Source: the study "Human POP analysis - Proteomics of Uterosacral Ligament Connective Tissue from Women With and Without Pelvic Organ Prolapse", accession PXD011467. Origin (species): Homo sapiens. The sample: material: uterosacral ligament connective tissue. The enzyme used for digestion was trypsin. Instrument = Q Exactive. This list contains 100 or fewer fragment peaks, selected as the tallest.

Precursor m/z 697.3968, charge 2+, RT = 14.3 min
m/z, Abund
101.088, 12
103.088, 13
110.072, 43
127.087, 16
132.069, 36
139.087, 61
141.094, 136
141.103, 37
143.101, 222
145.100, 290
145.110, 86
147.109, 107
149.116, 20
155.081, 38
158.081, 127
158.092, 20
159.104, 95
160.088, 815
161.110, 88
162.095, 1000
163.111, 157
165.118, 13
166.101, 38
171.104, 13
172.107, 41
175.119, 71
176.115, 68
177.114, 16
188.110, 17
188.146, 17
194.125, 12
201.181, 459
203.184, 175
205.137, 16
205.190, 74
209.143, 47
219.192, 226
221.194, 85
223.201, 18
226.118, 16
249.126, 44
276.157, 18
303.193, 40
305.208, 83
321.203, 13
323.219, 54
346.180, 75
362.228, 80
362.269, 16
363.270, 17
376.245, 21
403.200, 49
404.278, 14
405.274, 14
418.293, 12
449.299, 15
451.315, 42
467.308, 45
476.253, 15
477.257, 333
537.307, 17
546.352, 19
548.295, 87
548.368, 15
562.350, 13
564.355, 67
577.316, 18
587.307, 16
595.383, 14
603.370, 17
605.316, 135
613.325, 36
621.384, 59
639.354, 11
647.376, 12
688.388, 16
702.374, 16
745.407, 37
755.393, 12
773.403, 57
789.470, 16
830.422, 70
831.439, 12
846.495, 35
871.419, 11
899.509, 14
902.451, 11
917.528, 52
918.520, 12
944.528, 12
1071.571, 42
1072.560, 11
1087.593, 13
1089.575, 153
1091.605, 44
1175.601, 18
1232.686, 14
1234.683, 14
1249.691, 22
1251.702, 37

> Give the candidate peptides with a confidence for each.
  [iTRAQ8plex]-GDAGPAGP[Oxidation]K[iTRAQ8plex] (90%)

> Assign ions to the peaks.
tag ion at 305.21, b(1)+ at 362.23, y(1)+ at 451.32, b(2)+ at 477.26, y(2)-H2O+ at 546.35, b(3)+ at 548.30, y(2)+ at 564.36, a(4)+ at 577.32, b(4)-H2O+ at 587.31, y(3)-H2O+ at 603.37, b(4)+ at 605.32, y(3)+ at 621.38, precursor-H2O++ at 688.39, b(5)+ at 702.37, a(6)+ at 745.41, b(6)-H2O+ at 755.39, b(6)+ at 773.40, y(5)+ at 789.47, b(7)+ at 830.42, y(6)+ at 846.50, y(7)+ at 917.53

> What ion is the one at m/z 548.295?
The m/z 548.295 peak is b(3)+, meaning the first 3 residues (GDA), charge 1+.

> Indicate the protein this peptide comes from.
Collagen alpha-1(I) chain (COL1A1, P02452), residues 278 to 286.

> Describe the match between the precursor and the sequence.
Using the theoretical m/z of 697.3984, one obtains an error of -2.3 ppm.

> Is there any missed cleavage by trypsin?
It has none.